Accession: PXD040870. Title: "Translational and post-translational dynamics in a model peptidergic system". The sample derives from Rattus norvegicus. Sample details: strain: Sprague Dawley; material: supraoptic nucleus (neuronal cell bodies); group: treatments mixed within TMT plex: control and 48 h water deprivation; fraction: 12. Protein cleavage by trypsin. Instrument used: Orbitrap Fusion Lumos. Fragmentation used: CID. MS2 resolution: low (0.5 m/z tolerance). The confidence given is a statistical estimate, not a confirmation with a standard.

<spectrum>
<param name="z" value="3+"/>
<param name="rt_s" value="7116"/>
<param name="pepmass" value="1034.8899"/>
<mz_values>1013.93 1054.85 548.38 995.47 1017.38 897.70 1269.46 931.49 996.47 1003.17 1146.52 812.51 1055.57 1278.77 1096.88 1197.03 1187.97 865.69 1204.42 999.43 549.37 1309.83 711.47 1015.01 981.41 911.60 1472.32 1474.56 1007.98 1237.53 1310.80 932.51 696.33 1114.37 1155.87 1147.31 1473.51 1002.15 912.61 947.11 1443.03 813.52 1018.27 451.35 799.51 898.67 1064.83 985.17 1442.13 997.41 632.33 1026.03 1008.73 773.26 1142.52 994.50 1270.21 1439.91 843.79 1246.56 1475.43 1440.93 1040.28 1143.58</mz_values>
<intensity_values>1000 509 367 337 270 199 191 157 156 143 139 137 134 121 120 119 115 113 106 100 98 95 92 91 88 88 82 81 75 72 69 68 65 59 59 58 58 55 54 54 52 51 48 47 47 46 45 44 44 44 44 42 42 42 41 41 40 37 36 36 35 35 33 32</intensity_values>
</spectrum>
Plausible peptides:
1) [TMTpro]-M[Oxidation]EDIADFPVRPSDVWIVTYPK[TMTpro]: 0.99
Formula: C131[13C]14H222N28[15N]4O40S
Calculated monoisotopic mass: 3101.6393 Da
Cleavages seen: 11 of 20
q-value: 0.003
Source protein: Sulfotransferase 4A1 (Sult4a1, P63047)
Observed mass: 3101.648 Da
Residues the ladder does not order: M1-D3, I4-D6, P8-D13
Fragment annotation:
* 451.35 = y1
* 548.38 = y2
* 549.37 = y2 M+1
* 696.33 = b3
* 711.47 = y3
* 812.51 = y4
* 813.52 = y4 M+1
* 897.70 = b13²⁺
* 911.60 = y5
* 912.61 = y5 M+1
* 947.11 = b14²⁺
* 981.41 = y14²⁺
* 995.47 = b6
* 996.47 = b6 M+1
* 1040.28 = b15²⁺
* 1054.85 = y15²⁺
* 1096.88 = b16²⁺
* 1142.52 = b7
* 1143.58 = b7 M+1
* 1146.52 = b17²⁺
* 1197.03 = b18²⁺
* 1204.42 = y18²⁺
* 1309.83 = y8
* 1310.80 = y8 M+1